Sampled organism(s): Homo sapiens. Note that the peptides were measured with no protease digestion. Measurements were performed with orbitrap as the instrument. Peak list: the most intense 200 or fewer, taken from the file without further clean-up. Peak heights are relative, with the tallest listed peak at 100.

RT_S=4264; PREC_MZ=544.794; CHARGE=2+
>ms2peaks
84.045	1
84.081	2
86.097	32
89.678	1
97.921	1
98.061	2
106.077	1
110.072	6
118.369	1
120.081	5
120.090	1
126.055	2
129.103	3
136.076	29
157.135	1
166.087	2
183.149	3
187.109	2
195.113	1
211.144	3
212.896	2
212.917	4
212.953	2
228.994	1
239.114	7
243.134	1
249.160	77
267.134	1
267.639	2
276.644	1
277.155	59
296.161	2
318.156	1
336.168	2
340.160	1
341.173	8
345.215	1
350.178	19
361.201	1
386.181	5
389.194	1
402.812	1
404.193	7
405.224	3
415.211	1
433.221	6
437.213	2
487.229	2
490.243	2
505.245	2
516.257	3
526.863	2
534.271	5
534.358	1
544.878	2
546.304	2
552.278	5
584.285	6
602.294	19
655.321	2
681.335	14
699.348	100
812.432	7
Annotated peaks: 86.097 (immonium L/I), 110.072 (immonium H), 120.081 (immonium F), 136.076 (immonium Y), 166.087 (y1), 183.149 (internal IP-28), 195.113 (internal PP), 211.144 (internal IP), 239.114 (internal TH), 249.160 (a2), 267.134 (y2), 277.155 (b2), 296.161 (internal PPT), 318.156 (internal PTH-18), 336.168 (internal PTH), 340.160 (internal THT), 341.173 (y6-18^2), 350.178 (y6^2), 386.181 (y3-18), 404.193 (y3), 433.221 (internal PPTH), 437.213 (internal PTHT), 487.229 (y4-18), 505.245 (y4), 534.271 (internal PPTHT), 584.285 (y5-18), 602.294 (y5), 681.335 (y6-18), 699.348 (y6), 812.432 (y7)
Peptide call: LYIPPTHTF
Chance of being right: 0.99
PTMs: none
Matched intensity: 89%
Bonds covered: 7 of 8
Protein: Sialidase-3 (NEU3, Q9UQ49)
Location: 30-38
Observed mass: 1087.573 Da